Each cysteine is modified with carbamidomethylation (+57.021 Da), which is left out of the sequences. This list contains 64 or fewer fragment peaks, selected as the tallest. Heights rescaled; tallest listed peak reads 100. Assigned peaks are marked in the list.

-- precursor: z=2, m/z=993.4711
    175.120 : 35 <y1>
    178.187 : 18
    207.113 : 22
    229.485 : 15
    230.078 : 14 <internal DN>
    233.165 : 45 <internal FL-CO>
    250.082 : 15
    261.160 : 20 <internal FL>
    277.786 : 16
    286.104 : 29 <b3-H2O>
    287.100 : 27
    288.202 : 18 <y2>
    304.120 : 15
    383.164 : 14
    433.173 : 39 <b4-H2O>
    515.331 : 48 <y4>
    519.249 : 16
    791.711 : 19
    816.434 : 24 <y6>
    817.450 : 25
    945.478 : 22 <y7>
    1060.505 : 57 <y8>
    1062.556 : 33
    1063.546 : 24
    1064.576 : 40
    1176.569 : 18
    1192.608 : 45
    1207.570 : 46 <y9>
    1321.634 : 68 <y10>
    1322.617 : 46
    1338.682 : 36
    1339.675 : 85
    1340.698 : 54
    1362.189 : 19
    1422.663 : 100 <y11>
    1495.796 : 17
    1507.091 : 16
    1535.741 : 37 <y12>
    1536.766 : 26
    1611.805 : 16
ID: ESSFLTNFDEWDNLLR (0.99)
Modifications: none
Monoisotopic mass: 1984.9167 Da
Precursor error: +5.5 ppm
Matched intensity: 47%
Backbone bonds with an ion: 10 of 15
Observed mass: 1984.928 Da
Order not shown by the fragments: E1-F4, W11-D12, N13-L14

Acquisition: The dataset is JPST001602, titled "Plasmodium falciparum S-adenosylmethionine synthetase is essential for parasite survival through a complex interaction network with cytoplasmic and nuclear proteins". Sample details: organism: Plasmodium falciparum; strain: NF54; extract: streptavidin pull-down of biotinylated proteins; method: nanoLC-MS/MS Orbitrap Exploris 480 DDA positive mode. The digest was prepared with trypsin. Ions fragmented via HCD.